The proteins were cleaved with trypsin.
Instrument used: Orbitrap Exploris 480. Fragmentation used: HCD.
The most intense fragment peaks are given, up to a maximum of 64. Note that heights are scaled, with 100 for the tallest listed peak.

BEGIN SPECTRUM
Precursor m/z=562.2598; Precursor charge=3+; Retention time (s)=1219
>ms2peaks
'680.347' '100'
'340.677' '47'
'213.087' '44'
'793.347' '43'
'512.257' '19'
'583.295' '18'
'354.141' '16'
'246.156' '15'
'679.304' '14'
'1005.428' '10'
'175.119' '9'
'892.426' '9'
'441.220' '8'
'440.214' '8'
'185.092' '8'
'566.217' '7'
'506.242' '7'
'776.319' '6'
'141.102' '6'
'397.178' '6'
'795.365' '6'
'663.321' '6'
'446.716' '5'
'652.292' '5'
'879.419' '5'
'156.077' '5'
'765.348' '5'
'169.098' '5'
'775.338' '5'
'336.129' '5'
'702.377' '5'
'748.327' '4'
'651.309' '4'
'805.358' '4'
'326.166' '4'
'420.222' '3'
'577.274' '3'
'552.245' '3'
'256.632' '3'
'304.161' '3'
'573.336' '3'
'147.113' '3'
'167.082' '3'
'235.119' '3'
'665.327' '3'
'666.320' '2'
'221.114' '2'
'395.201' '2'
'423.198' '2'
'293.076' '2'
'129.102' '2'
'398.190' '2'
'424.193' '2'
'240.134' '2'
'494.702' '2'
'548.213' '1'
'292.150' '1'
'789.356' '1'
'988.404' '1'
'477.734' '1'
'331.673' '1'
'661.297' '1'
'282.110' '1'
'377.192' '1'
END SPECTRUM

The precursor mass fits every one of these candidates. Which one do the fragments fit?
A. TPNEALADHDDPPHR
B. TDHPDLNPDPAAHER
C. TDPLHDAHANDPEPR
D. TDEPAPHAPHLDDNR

Result: B, TDHPDLNPDPAAHER. In terms of matched b and y ions, the counts are 2 for A, 20 for B, 2 for C and 2 for D.

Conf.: high, 99%
Peak identities: y(6) at 680.35; y(6)++ at 340.68; int. PD at 213.09; b(7) at 793.35; y(4) at 512.26; y(5) at 583.30; b(3) at 354.14; b(6) at 679.30; b(9) at 1005.43; y(1) at 175.12; y(8) at 892.43; y(3) at 441.22; int. PDLN at 440.21; int. PD-CO at 185.09; b(5) at 566.22; b(7)-NH3 at 776.32; int. PA-CO at 141.10; b(7)++ at 397.18; y(6)-NH3 at 663.32; y(8)++ at 446.72; int. PDLNPD at 652.29; a(7) at 765.35; int. PA at 169.10; b(7)-H2O at 775.34; b(3)-H2O at 336.13; a(6) at 651.31; y(4)++ at 256.63; y(2) at 304.16; int. HP at 235.12; y(12)++ at 666.32; y(3)++ at 221.11; y(7)++ at 398.19; y(3)-NH3 at 424.19; int. PAA at 240.13; b(9)-NH3++ at 494.70; b(5)-H2O at 548.21; y(5)++ at 292.15; b(9)-NH3 at 988.40; y(6)-H2O++ at 331.67; b(6)-H2O at 661.30; int. PAAH at 377.19